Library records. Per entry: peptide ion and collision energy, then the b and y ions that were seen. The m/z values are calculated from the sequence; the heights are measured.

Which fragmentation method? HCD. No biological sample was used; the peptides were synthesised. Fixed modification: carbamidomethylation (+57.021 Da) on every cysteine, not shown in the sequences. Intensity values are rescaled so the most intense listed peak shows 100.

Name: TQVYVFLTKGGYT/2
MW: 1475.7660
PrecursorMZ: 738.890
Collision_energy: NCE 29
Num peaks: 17
120.066 3 y1
230.114 100 b2
283.129 3 y2
329.182 47 b3
492.245 12 b4
525.267 18 y5
591.314 5 b5
624.337 3 y11++
626.314 20 y6
738.382 7 b6
739.398 21 y7
851.466 2 b7
886.467 32 y8
985.535 16 y9
1148.599 20 y10
1194.652 2 b11
1247.667 13 y11

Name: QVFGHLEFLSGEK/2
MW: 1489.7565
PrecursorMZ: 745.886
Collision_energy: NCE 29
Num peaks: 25
147.113 37 y1
228.134 45 b2
276.155 9 y2
333.177 39 y3
375.203 11 b3
420.209 52 y4
530.277 50 y9++
533.293 21 y5
558.788 26 y10++
569.283 9 b5
632.322 94 y11++
680.361 43 y6
681.856 20 y12++
682.367 12 b6
809.404 64 y7
811.410 6 b7
922.488 83 y8
958.478 10 b8
1059.547 31 y9
1071.562 10 b9
1116.568 61 y10
1158.594 7 b10
1263.637 100 y11
1344.658 8 b12
1362.705 3 y12

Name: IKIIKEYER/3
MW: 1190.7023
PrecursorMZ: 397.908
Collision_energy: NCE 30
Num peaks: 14
175.119 24 y1
242.186 31 b2
304.162 9 y2
355.270 19 b3
362.685 48 y5++
363.250 2 b6++
419.227 35 y6++
467.225 43 y3
475.769 45 y7++
539.816 85 y8++
596.267 69 y4
724.362 100 y5
837.446 64 y6
950.531 18 y7

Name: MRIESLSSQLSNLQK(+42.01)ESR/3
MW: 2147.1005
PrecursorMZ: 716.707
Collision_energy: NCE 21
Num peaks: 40
175.119 13 y1
201.120 3 b3++
262.151 29 y2
288.149 2 b2
345.182 13 y5++
391.194 31 y3
401.725 8 y6++
409.215 7 b7++
452.731 6 b8++
458.746 14 y7++
502.262 28 y8++
516.761 45 b9++
530.276 9 b4
558.804 18 y9++
561.299 57 y4
573.303 59 b10++
616.819 34 b11++
617.308 21 b5
622.833 7 y10++
666.349 8 y11++
673.840 19 b12++
689.358 94 y5
709.865 8 y12++
730.392 100 b6
794.412 16 b14++
802.442 39 y6
817.424 22 b7
879.464 18 b15++
904.456 13 b8
916.485 54 y7
943.986 14 b16++
987.502 13 b17++
1003.517 99 y8
1032.514 63 b9
1116.601 25 y9
1145.598 24 b10
1232.630 9 b11
1244.659 3 y10
1346.673 5 b12
1459.757 3 b13

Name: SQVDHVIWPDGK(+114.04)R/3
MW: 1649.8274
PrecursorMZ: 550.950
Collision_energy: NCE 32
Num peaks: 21
175.119 7 y1
216.098 13 b2
315.166 6 b3
333.664 2 b6++
343.683 32 y5++
417.257 2 y2
436.722 3 y6++
474.278 35 y3
483.246 1 b8++
567.252 18 b5
589.305 26 y4
611.328 2 y9++
666.321 37 b6
668.841 1 y10++
686.358 100 y5
718.376 1 y11++
779.405 42 b7
872.437 18 y6
965.484 4 b8
985.521 8 y7
1084.590 3 y8

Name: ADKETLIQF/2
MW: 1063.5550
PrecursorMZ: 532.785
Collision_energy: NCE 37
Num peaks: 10
166.086 100 y1
187.071 5 b2
294.145 12 y2
315.166 12 b3
444.209 24 b4
450.245 1 b8++
545.257 24 b5
658.341 63 b6
771.425 11 b7
899.483 4 b8

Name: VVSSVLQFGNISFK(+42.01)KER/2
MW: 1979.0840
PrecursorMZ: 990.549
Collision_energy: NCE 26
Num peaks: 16
175.119 11 y1
199.144 15 b2
373.208 11 b4
432.257 17 y3
472.277 29 b5
698.373 12 y11++
713.419 11 b7
754.915 28 y12++
836.462 54 y6
847.965 14 y14++
891.481 38 y15++
949.547 11 y7
1120.611 100 y9
1267.679 97 y10
1395.738 69 y11
1508.822 50 y12

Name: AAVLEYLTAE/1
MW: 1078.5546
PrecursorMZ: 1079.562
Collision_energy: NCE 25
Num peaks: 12
242.150 11 b3
320.145 7 y3
355.234 13 b4
433.229 5 y4
484.277 40 b5
596.293 16 y5
647.340 100 b6
725.335 5 y6
760.424 57 b7
838.419 4 y7
861.472 36 b8
932.509 14 b9